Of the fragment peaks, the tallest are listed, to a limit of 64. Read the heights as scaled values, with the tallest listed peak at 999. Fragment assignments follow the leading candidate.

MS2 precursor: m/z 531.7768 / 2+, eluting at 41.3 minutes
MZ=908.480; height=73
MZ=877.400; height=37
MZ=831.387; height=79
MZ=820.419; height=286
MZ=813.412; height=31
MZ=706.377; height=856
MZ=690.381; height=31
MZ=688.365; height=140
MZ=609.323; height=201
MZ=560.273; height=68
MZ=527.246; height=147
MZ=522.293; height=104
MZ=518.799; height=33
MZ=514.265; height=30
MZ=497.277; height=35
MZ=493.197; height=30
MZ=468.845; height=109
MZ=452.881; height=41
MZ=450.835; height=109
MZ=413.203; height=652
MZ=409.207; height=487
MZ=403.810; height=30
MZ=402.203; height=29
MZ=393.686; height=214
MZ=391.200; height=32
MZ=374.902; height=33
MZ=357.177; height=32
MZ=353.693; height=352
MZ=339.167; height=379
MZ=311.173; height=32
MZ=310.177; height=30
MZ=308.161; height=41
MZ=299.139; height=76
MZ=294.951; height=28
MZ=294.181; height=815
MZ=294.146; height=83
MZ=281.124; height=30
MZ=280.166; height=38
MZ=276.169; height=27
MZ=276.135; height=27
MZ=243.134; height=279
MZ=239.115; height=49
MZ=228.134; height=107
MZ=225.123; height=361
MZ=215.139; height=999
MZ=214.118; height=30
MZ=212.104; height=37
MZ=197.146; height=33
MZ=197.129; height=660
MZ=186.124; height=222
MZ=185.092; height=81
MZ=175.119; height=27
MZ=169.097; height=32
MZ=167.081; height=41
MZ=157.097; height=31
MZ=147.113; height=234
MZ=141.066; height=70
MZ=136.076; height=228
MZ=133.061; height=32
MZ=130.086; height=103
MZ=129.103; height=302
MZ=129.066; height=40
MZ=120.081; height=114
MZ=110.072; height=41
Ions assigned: 147.113 y1, 294.181 y2, 409.207 y3, 522.293 y4, 609.323 y5, 706.377 y6, 353.693 y6^2, 820.419 y7, 243.134 b2, 357.177 b3, 129.103 y1-18, 130.086 y1-17, 276.169 y2-18, 391.200 y3-18, 688.365 y6-18, 402.203 y7-17^2, 225.123 b2-18, 339.167 b3-18, 215.139 a2, 157.097 PS-28 internal, 167.081 PS-18 internal, 185.092 PS internal, 212.104 NP internal, 228.134 LN internal, 413.203 PSLN[Deamidated] internal, 560.273 PSLN[Deamidated]F internal, 120.081 imm F
Candidate: ELNPSLN[Deamidated]FK (prob. 99%)
PTMs: deamidation on N7
Calculated mass: 1061.5393 Da
Precursor mass error: -0.3 ppm
Explained intensity: 71%
Bond coverage: 7 of 8
Protein: CCR4-NOT transcription complex subunit 1 (CNOT1, A5YKK6)
Protein positions: 347-355
Organism: Homo sapiens
Neutral mass: 1061.539 Da
Order not shown by the fragments: E1-L2

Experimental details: This sample is of Homo sapiens origin. Enzyme: trypsin. Which fragmentation method? HCD.